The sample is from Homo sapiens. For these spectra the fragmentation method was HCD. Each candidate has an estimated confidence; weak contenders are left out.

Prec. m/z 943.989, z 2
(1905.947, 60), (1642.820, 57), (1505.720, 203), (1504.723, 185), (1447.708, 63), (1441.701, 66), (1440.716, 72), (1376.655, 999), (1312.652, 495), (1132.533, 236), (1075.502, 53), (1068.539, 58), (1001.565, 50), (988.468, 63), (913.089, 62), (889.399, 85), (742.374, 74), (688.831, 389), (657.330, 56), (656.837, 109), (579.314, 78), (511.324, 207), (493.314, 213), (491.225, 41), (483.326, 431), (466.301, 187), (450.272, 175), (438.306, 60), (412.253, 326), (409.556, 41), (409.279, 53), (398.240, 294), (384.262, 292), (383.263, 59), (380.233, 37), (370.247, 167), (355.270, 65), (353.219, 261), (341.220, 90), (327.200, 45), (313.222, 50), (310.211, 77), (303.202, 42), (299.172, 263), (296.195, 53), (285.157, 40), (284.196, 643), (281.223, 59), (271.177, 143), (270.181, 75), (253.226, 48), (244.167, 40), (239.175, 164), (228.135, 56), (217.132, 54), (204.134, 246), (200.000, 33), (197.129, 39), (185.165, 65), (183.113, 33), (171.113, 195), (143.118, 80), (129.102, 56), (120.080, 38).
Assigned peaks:
1376.655,y12
284.196,b3
1312.652,y12-64
483.326,a6
688.831,y12^2+
204.134,y2
1132.533,y10
493.314,b6-18
511.324,b6
1505.720,y14 M+1
171.113,b2
1504.723,y14
450.272,y4
341.220,int. LVGA
143.118,a2
579.314,y5
270.181,int. LVG
742.374,y6
1440.716,y14-64
355.270,a4
383.263,b4
1068.539,y10-64
129.102,y1-18
228.135,int. VGA
1075.502,y9
303.202,y3
120.080,Imm-F
Suggested sequence: GLLVGAPFGSVM(ox)YEFVGK - 0.99
Formula: C89H135N19O24S
Calculated mass: 1885.9648 Da
Matched intensity: 60%
Backbone bonds with an ion: 11 of 17
Species: Homo sapiens
Observed mass: 1885.963 Da